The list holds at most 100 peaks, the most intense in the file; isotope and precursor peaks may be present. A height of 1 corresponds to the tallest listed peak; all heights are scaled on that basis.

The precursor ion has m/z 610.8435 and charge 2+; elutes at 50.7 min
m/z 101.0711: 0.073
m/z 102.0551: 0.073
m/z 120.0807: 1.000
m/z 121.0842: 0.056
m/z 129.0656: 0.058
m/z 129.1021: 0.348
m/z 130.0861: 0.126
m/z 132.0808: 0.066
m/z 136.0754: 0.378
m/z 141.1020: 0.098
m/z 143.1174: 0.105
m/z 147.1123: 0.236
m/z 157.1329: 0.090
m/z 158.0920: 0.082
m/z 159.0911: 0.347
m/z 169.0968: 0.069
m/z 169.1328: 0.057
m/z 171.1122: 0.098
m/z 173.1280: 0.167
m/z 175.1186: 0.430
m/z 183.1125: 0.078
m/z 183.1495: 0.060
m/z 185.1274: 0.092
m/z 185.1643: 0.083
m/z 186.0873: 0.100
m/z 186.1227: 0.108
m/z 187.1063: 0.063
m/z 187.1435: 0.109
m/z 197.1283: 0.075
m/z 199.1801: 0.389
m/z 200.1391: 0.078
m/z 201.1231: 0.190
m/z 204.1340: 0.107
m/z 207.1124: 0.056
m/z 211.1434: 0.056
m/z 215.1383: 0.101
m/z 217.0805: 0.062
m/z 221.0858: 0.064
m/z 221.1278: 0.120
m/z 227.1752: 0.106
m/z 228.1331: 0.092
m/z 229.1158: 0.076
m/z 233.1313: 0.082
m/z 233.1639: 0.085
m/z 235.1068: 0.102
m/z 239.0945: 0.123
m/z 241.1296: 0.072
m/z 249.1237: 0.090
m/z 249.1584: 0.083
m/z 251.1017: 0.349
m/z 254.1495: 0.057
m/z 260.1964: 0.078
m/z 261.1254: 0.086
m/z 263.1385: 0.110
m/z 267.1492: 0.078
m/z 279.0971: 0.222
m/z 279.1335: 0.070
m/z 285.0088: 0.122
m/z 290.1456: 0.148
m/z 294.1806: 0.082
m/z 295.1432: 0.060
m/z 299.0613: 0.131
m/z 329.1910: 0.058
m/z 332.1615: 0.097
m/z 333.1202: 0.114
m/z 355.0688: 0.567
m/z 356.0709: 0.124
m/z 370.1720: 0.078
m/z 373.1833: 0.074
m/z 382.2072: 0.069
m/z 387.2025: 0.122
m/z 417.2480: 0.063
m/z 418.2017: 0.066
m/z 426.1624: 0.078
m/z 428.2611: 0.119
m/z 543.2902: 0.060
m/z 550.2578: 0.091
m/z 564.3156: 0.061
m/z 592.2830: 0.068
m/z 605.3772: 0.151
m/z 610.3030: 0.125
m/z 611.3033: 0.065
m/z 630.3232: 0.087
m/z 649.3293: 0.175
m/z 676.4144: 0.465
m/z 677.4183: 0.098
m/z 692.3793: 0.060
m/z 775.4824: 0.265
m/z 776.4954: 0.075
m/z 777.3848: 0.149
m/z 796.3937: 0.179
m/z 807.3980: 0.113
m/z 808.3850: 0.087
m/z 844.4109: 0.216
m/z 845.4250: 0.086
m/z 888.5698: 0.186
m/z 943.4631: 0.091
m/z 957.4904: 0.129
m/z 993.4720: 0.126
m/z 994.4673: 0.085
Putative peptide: AGGM[Oxidation]LVAGLFLR
Certainty: almost certain, 99%
PTMs: oxidation on M4 | Calculated monoisotopic mass: 1219.6747 Da | Precursor mass error: -1.9 ppm | Observed mass: 1219.672 Da | Order taken from the database: A1-G2, G8-L11
Assigned peaks: 120.0807 immonium F, 676.4144 y6, 175.1186 y1, 775.4824 y7, 888.5698 y8, 605.3772 y5, 333.1202 b4, 186.0873 b3, 677.4183 y6+i, 228.1331 int. VAG, 158.0920 a3, 101.0711 a2, 382.2072 b5-64, 129.0656 b2, 121.0842 immonium F+i

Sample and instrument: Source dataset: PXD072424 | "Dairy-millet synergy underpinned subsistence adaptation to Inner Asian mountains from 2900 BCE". Sample conditions: organism: Homo sapiens; material: dental calculus; extract: EDTA demineralization, FASP tryptic digest. Cleavage enzyme: trypsin. Recorded on Q Exactive HF.